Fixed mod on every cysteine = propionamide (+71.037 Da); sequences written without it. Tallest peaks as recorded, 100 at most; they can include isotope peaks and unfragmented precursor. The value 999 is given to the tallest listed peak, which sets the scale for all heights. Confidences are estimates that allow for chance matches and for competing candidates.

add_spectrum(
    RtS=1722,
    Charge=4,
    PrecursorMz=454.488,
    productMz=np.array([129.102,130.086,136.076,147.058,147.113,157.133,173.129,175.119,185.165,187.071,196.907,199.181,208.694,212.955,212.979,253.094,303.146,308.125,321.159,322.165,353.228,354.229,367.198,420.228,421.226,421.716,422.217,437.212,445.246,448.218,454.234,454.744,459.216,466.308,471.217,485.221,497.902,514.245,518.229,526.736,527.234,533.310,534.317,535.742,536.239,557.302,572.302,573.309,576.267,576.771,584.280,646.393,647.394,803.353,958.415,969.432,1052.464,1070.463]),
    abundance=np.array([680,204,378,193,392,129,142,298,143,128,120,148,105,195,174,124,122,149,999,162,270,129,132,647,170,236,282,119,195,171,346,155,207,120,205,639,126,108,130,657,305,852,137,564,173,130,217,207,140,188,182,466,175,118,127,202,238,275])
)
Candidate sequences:
1. KSEHATEGETVILVCK | highly likely, 90%
Mods: only the fixed ones | Elemental formula: C77H131N21O27S | Intensity explained: 57% | Backbone bonds with an ion: 7 of 15 | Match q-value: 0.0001 | Protein match: Basigin (BSG, A0AAA9SSZ2) | Protein positions: 161-176 | Neutral mass: 1813.923 Da
Fragment assignments:
321.159: y2+
533.310: y4+
129.102: y1-H2O+
526.736: b10-H2O++
420.228: y3+
485.221: b9++
535.742: b10++
646.393: y5+
147.113: y1+
527.234: b10-H2O++ iso1
1070.463: b10+
1052.464: b10-H2O+
572.302: y10-H2O++
130.086: y1-NH3+
969.432: b9+
576.771: b11-NH3++
647.394: y5+ iso1
536.239: b10++ iso1
322.165: y2+ iso1
576.267: b11-H2O++
534.317: y4+ iso1
187.071: int(EG)

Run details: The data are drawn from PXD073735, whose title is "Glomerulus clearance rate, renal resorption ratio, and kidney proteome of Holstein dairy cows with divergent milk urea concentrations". The sample comes from Bos taurus. Sample details: strain: German Holstein; material: kidney cortex and medulla; medium: total mixed ration, 15% crude protein. Protease for the digest: trypsin. Mass spectrometer: Q Exactive HF.